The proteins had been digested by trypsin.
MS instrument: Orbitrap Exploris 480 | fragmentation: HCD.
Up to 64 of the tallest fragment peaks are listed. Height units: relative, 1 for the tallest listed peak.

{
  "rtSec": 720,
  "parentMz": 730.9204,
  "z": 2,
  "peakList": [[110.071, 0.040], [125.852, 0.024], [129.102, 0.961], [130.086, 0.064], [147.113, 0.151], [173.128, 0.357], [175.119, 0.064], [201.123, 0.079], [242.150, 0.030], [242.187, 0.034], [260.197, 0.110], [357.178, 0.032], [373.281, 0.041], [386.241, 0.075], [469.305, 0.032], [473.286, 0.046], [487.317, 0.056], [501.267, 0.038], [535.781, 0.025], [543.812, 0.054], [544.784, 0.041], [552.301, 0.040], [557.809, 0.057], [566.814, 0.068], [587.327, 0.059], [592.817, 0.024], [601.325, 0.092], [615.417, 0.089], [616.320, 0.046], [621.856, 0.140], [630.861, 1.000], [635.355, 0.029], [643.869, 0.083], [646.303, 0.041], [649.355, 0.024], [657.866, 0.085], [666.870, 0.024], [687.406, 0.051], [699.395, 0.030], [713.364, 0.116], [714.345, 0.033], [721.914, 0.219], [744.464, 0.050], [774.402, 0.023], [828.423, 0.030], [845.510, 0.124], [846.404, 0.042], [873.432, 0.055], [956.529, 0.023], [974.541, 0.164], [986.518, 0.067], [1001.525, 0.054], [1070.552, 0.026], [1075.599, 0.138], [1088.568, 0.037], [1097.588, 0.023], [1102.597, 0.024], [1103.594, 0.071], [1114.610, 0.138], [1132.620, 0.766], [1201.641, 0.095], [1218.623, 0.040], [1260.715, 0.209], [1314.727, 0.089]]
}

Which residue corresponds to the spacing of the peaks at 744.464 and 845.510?
Gap 101.046: threonine (T), residue mass 101.048.

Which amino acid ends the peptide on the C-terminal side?
K = lysine.

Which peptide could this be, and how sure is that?
SIKGTETEKNLLK, almost certain, 99%

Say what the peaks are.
[(147.113, "y1"), (260.197, "y2"), (373.281, "y3"), (615.417, "y5"), (744.464, "y6"), (845.510, "y7"), (1075.599, "y9"), (1132.620, "y10"), (566.814, "y10^2+"), (1260.715, "y11"), (630.861, "y11^2+"), (687.406, "y12^2+"), (201.123, "b2"), (386.241, "b4"), (1088.568, "b10"), (544.784, "b10^2+"), (1201.641, "b11"), (601.325, "b11^2+"), (1314.727, "b12"), (657.866, "b12^2+"), (129.102, "y1-H2O"), (130.086, "y1-NH3"), (242.187, "y2-H2O"), (1114.610, "y10-H2O"), (557.809, "y10-H2O^2+"), (621.856, "y11-H2O^2+"), (1070.552, "b10-H2O"), (535.781, "b10-H2O^2+"), (592.817, "b11-NH3^2+"), (649.355, "b12-NH3^2+"), (173.128, "a2"), (721.914, "parent-H2O^2+")]

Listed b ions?
b2, b4, b10, b11 and b12.